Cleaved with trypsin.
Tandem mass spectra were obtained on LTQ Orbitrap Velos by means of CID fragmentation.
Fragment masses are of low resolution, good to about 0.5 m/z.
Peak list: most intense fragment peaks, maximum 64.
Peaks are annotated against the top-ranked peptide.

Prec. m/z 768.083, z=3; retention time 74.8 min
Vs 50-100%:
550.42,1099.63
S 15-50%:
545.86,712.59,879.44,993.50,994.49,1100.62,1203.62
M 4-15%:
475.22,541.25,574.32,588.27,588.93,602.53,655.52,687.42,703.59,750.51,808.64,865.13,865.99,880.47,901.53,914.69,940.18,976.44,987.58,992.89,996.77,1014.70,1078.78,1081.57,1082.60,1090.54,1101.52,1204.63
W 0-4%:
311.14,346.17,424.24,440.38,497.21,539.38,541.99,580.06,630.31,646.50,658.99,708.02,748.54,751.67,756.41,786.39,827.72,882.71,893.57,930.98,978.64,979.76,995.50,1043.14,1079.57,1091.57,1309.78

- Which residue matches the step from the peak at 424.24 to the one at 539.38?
  That is a gap of 115.14, so it matches aspartate (D) (residue mass 115.03).

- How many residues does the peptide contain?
  Residues: 22.

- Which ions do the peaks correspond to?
  * 346.17 = y4
* 475.22 = y5 +E
* 574.32 = y6 +V
* 687.42 = y7 +L
* 786.39 = y8 +V
* 901.53 = y9 +D
* 1099.63 = y11 +PT
* 550.42 = y11(2+)
* 1309.78 = y13 +PL
* 655.52 = y13(2+)
* 712.59 = y14(2+) +N
* 882.71 = y18(2+)
* 940.18 = y19(2+) +D
* 996.77 = y20(2+) +I
* 311.14 = b2 +FY
* 424.24 = b3 +I
* 539.38 = b4 +D
* 879.44 = b8
* 993.50 = b9 +N
* 1090.54 = b10 +P
* 545.86 = b10(2+)
* 1203.62 = b11 +L
* 602.53 = b11(2+)
* 808.64 = b15(2+)
* 865.13 = b16(2+) +L
* 914.69 = b17(2+) +V
* 1014.70 = b19(2+) +EA
* 1043.14 = b20(2+) +G
* 1081.57 = y11-H2O
* 976.44 = b9-NH3
* 880.47 = b8 M+1
* 994.49 = b9 M+1
* 1091.57 = b10 M+1
* 1100.62 = y11 M+1
* 1204.63 = b11 M+1

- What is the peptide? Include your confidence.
  FYIDGGIINPLPTDVLVEAGAK
Estimated probability: 0.99
Runners-up: none

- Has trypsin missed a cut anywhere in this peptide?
  Count: 0.

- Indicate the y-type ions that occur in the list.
  y4, y5, y6, y7, y8, y9, y11, y13, y14, y18, y19 and y20.

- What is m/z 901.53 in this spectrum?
  The signal at m/z 901.53 corresponds to y9, namely the last 9 residues (DVLVEAGAK), charge 1+.

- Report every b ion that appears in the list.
  b2, b3, b4, b8, b9, b10, b11, b15, b16, b17, b19 and b20.